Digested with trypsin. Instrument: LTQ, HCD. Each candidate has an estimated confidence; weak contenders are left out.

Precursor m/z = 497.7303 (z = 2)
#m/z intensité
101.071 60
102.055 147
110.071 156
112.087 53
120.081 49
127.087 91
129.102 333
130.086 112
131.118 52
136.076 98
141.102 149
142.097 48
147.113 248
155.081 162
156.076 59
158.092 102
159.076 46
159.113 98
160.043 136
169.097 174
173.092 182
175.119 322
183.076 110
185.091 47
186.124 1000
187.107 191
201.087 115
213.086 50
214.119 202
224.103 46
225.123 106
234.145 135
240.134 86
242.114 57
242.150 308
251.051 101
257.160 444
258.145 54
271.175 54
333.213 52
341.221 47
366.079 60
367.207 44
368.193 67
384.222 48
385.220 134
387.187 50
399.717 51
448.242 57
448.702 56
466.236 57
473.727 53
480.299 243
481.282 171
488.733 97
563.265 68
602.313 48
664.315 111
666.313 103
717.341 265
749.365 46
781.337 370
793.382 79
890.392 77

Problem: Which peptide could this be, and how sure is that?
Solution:
1. NVDAEM[Oxidation]TAK | 99%

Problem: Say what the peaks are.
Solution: 147.113 is y1, 466.236 is y4, 666.313 is y6, 781.337 is y7, 214.119 is b2, 129.102 is y1-H2O, 130.086 is y1-NH3, 602.313 is y6-CH4SO, 717.341 is y7-CH4SO, 186.124 is a2, 102.055 is immonium E

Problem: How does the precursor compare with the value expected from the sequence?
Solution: Error in ppm: +2.3 (calculated m/z 497.7291).

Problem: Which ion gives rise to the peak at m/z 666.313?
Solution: m/z 666.313 is due to y6, that is, the last 6 residues (AEMTAK), charge 1+.